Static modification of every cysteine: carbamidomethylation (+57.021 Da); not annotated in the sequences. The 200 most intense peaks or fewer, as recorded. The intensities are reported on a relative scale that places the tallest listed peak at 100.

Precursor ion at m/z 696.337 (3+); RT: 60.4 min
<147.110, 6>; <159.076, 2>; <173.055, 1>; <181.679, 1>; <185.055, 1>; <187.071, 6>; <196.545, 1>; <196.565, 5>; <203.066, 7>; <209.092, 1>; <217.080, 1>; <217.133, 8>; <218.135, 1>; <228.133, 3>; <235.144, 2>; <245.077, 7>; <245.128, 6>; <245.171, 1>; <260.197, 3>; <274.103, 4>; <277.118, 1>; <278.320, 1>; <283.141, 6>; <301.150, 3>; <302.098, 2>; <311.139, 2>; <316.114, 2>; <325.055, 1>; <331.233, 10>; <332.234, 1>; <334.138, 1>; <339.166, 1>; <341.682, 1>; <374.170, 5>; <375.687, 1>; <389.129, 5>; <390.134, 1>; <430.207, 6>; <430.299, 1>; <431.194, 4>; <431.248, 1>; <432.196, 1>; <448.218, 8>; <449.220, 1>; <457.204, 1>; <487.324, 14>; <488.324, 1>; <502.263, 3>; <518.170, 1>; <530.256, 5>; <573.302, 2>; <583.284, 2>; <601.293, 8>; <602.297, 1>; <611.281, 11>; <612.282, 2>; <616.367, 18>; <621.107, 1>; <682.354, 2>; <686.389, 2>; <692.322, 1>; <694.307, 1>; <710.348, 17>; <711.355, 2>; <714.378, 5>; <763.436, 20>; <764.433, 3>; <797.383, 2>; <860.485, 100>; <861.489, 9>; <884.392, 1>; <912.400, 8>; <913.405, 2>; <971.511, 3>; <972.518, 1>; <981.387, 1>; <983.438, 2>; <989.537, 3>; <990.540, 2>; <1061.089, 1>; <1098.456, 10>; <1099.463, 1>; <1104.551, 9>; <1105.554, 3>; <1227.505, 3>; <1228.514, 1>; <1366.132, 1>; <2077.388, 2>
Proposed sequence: GDKFYVSDADEPFEGVALK - 99%
Modified residues: none
Chemical formula: C95H139N21O32
Theoretical neutral mass: 2085.9895 Da
Bond coverage: 17 of 18
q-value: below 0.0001
Source protein: Uncharacterized protein (SMACR_04197, A0A8S8ZMU5)
Organism: Sordaria macrospora
Neutral mass: 2085.989 Da
Explained peaks: 860.485 (y8) | 763.436 (y7) | 616.367 (y6) | 710.348 (b6) | 487.324 (y5) | 611.281 (b5) | 1098.456 (b10) | 331.233 (y3) | 861.489 (y8 iso1) | 1104.551 (y10) | 601.293 (internal PFEGVA) | 912.400 (b8) | 448.218 (b4) | 217.133 (internal PF-CO) | 245.077 (internal DE) | 203.066 (internal SD) | 147.110 (y1) | 283.141 (b3-H2O) | 187.071 (internal DA) | 430.207 (b4-H2O) | 245.128 (internal PF) | 389.129 (internal SDAD) | 530.256 (internal PFEGV) | 374.170 (internal EPF) | 431.194 (b4-NH3) | 274.103 (internal SDA) | 764.433 (y7 iso1) | 971.511 (y9-H2O) | 1227.505 (b11) | 1105.554 (y10 iso1) | 228.133 (internal GVA) | 989.537 (y9) | 260.197 (y2) | 301.150 (b3) | 711.355 (b6 iso1) | 311.139 (internal FY) | 682.354 (a6) | 797.383 (b7) | 913.405 (b8 iso1) | 316.114 (internal ADE) | 159.076 (internal DA-CO) | 612.282 (b5 iso1) | 302.098 (internal DAD) | 583.284 (a5) | 990.540 (y9 iso1) | 983.438 (b9) | 1099.463 (b10 iso1) | 488.324 (y5 iso1) | 430.299 (y4) | 334.138 (internal FEG) | 173.055 (b2) | 277.118 (internal FE) | 185.055 (internal SD-H2O) | 972.518 (y9-H2O iso1) | 217.080 (internal DE-CO) | 602.297 (internal PFEGVA iso1) | 432.196 (b4-NH3 iso1) | 332.234 (y3 iso1) | 1228.514 (b11 iso1) | 449.220 (b4 iso1) | 218.135 (internal PF-CO iso1) | 390.134 (internal SDAD iso1)

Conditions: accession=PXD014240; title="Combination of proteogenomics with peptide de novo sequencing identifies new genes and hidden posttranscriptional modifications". The sample originates from Sordaria macrospora. Sample details: strain: R19027 (wild type); genotype: wild type; genome: PRJNA391581; material: mycelium; time: 7 days; medium: BMM liquid medium; method: trypsin digestion, pH 8. Enzyme: trypsin.